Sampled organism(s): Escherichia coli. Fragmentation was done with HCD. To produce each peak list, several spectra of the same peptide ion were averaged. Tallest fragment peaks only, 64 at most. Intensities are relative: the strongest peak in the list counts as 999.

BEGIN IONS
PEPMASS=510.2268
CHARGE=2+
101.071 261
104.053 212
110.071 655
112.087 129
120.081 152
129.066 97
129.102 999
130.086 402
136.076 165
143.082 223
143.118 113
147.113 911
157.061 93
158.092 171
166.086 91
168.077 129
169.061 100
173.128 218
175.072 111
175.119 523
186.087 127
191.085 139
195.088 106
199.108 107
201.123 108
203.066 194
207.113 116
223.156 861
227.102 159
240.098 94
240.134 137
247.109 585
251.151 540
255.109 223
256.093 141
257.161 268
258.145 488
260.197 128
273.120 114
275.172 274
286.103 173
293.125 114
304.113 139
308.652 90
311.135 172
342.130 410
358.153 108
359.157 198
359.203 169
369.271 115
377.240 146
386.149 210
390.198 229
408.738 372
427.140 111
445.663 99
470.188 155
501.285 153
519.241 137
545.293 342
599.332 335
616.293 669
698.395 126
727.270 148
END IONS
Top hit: QGSMPEDQK (very strong, 99%)
Protein: Periplasmic chaperone PpiD (ppiD, P0ADY1) | Organism: Escherichia coli
Explained peaks:
101.071	a1
104.053	immonium M
129.102	y1-H2O
130.086	y1-NH3
147.113	y1
158.092	a2
168.077	b2-H2O
169.061	b2-NH3
186.087	b2
255.109	b3-H2O
256.093	b3-NH3
257.161	y2-H2O
258.145	y2-NH3
273.120	b3
275.172	y2
308.652	y5(2+)
342.130	PED internal
386.149	b4-H2O
390.198	y3
470.188	PEDQ internal
519.241	y4
616.293	y5
727.270	b7-H2O